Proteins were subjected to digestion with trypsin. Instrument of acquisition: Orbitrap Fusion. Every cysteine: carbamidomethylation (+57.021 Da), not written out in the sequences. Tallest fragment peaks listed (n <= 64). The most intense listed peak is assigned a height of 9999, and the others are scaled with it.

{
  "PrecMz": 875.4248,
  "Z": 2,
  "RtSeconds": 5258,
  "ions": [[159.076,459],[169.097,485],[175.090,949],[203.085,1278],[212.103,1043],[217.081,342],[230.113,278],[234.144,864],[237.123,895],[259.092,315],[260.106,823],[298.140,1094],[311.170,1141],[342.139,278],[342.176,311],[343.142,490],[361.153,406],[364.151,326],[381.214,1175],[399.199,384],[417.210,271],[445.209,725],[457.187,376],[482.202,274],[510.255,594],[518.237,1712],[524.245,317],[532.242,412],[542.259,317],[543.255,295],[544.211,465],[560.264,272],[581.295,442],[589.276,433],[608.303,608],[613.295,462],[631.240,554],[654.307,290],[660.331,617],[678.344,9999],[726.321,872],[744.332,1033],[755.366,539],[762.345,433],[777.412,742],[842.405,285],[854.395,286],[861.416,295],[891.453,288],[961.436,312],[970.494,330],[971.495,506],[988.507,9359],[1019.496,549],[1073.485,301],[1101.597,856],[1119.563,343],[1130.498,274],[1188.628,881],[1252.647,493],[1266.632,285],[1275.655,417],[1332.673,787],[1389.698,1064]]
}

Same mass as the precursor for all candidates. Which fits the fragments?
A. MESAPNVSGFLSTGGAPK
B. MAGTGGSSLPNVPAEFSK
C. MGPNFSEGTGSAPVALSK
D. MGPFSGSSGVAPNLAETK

B, i.e. MAGTGGSSLPNVPAEFSK. Count the b and y ions that match: 0 for A, 17 for B, 1 for C and 0 for D.

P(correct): 99%
Annotated peaks: internal GT at 159.08, internal PA at 169.10, a2 at 175.09, b2 at 203.09, internal PN at 212.10, internal AGT at 230.11, y2 at 234.14, b3 at 260.11, internal PAE at 298.14, internal PNV at 311.17, b4-H2O at 343.14, b4 at 361.15, internal EFS at 364.15, y3 at 381.21, internal PAEF at 445.21, b6-H2O at 457.19, y4 at 510.26, internal PAEFS at 532.24, y5 at 581.30, internal PNVPAE at 608.30, y6-H2O at 660.33, y6 at 678.34, b9-H2O at 744.33, b9 at 762.35, y7 at 777.41, y8 at 891.45, y9-H2O at 970.49, y9 at 988.51, y10 at 1101.60, y11 at 1188.63, y12 at 1275.66, y13 at 1332.67, y14 at 1389.70
Likely also present: EELQSERPIIGIAQTGSDIAPCNK (3+, m/z 876.11): b2 at 259.09, y4 at 518.24, y5 at 589.28, y9 at 961.44, b11 at 1252.65